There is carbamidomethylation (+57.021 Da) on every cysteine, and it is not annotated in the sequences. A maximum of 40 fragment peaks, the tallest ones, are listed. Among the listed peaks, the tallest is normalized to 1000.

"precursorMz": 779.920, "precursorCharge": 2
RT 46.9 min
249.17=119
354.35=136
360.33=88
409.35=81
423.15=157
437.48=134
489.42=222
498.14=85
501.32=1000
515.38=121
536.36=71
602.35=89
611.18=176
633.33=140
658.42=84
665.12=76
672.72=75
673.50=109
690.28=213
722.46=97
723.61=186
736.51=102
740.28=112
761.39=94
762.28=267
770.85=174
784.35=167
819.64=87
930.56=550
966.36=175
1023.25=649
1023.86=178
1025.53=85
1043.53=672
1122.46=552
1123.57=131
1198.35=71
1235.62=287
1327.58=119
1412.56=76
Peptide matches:
1) IPLIVGFEGWDAGGK (99%)
Intensity explained: 38%
Bond coverage: 9 of 14
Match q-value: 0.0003
Residues the ladder does not order: P2-L3, W10-G14
Annotated peaks: [(409.35, "a4"), (437.48, "b4"), (536.36, "b5"), (633.33, "y6"), (690.28, "y7"), (722.46, "b7-18"), (723.61, "y14^2"), (740.28, "b7"), (770.85, "prec-18^2"), (966.36, "y9"), (1023.25, "y10"), (1122.46, "y11"), (1123.57, "y11+i"), (1235.62, "y12"), (1412.56, "b14")]

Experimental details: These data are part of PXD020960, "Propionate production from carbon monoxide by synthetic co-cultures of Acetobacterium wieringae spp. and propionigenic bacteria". Species in the dataset: Acetobacterium wieringae and Anaerotignum neopropionicum DSM 3847. Sample details: strain: Acetobacterium wieringae strain JM + Anaerotignum neopropionicum DSM 3847; material: cell pellet; treatment: carbon monoxide with 20 mM acetate; medium: basal medium with 1 mM formate, 0.1 g/L yeast extract, 20 mM acetate, CO/N2/CO2 (50:30:20) headspace; time: day 4; extract: SDS lysate, in-gel trypsin digest; fraction: gel slice 1. The protease used was trypsin. Note that the data were acquired on LTQ Orbitrap with CID fragmentation. MS2 resolution: low (0.5 m/z tolerance).